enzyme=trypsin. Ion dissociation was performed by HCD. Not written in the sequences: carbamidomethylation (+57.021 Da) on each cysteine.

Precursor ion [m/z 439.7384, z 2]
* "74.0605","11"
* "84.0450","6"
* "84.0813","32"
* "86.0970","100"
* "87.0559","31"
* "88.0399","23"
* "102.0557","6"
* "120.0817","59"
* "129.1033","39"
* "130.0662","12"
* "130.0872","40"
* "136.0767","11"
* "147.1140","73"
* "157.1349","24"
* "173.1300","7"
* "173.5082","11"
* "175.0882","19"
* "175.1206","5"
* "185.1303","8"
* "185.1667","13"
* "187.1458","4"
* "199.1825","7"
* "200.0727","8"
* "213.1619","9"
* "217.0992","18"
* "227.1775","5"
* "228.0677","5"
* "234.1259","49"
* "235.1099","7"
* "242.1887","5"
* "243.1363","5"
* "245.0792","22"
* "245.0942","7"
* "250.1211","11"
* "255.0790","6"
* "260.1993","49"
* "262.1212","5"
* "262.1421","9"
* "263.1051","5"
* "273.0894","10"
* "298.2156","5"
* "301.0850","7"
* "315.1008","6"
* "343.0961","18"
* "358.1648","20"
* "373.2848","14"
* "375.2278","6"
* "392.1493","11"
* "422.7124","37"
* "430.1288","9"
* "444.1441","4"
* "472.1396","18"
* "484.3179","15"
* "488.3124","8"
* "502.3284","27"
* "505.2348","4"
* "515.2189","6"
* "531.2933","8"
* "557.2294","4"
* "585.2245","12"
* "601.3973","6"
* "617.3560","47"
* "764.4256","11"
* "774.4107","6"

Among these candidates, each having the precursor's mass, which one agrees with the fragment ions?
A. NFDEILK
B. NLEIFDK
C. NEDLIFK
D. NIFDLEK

(A)

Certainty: 0.99
Peak annotations: 86.0970 is immonium L/I, 147.1140 is y1+, 120.0817 is immonium F, 260.1993 is y2+, 234.1259 is a2+, 617.3560 is y5+, 130.0872 is y1-NH3+, 129.1033 is y1-H2O+, 84.0813 is immonium K-NH3, 87.0559 is a1+, 502.3284 is y4+, 88.0399 is immonium D, 245.0792 is internal-DE, 358.1648 is internal-DEI, 484.3179 is y4-H2O+, 373.2848 is y3+, 764.4256 is y6+, 392.1493 is internal-FDE, 235.1099 is internal-FD-CO, 199.1825 is internal-IL-CO, 245.0942 is b2-NH3+, 102.0557 is immonium E, 84.0450 is immonium E-H2O, 242.1887 is y2-H2O+, 227.1775 is internal-IL, 243.1363 is internal-EI, 262.1212 is b2+, 263.1051 is internal-FD, 505.2348 is internal-FDEI